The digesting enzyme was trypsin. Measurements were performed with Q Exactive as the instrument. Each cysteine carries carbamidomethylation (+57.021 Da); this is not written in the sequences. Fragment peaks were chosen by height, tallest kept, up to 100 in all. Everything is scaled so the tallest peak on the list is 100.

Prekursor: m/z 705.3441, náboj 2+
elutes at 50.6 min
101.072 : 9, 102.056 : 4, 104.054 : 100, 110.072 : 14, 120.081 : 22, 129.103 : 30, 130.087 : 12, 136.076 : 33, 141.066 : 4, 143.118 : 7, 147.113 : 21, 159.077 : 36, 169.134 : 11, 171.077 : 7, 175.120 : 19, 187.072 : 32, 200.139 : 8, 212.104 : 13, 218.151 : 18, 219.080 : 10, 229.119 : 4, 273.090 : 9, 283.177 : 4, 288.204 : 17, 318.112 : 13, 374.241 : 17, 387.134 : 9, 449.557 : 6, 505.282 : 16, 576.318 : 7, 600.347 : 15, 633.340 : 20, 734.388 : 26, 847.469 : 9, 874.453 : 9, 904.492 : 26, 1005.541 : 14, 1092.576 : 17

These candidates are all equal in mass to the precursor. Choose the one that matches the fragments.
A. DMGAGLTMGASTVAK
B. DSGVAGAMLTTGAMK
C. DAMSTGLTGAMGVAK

The answer is DAMSTGLTGAMGVAK, option C. In terms of matched b and y ions, the counts are 2 for A, 1 for B and 13 for C.

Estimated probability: 0.99
What each peak is: 104.054 imm. M, 129.103 y1-H2O, 130.087 y1-NH3, 147.113 y1, 159.077 a2, 187.072 b2, 200.139 y2-H2O, 218.151 y2, 219.080 internal MS, 318.112 b3, 374.241 y4, 387.134 b4-H2O, 505.282 y5, 576.318 y6, 633.340 y7, 734.388 y8, 847.469 y9, 904.492 y10, 1005.541 y11, 1092.576 y12